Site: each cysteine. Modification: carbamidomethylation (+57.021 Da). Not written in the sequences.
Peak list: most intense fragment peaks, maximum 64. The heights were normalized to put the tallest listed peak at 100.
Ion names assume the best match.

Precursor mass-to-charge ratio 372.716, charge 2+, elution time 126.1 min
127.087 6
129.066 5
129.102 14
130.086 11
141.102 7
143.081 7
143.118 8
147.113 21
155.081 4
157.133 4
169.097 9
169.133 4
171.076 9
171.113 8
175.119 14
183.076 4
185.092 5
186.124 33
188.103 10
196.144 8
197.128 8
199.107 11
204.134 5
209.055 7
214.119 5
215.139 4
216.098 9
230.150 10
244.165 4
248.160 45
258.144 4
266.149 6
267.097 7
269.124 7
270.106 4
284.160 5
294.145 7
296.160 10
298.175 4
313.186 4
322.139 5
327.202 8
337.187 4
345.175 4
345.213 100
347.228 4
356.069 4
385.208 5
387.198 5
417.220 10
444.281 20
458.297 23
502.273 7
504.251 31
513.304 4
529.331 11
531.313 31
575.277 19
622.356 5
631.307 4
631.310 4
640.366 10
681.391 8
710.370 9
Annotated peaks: {"147.113": "y_1+", "248.160": "y_2+", "345.213": "y_3+", "458.297": "y_4+", "529.331": "y_5+", "216.098": "b_2+", "129.102": "y_1-H2O+", "130.086": "y_1-NH3+", "230.150": "y_2-H2O+", "327.202": "y_3-H2O+", "269.124": "b_3-H2O+", "270.106": "b_3-NH3+", "188.103": "a_2+"}
Suggested sequence: NTAIPTK - 0.55; else NVSPVTK - 0.40

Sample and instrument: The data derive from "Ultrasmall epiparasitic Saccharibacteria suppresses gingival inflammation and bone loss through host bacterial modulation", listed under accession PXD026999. The sample derives from Schaalia odontolytica. Sample conditions: material: cell wall; medium: brain heart infusion (BHI) broth; time: 24 h growth; extract: mutanolysin-released cell wall proteins. Cleaved with trypsin. Spectra were acquired on Orbitrap Fusion.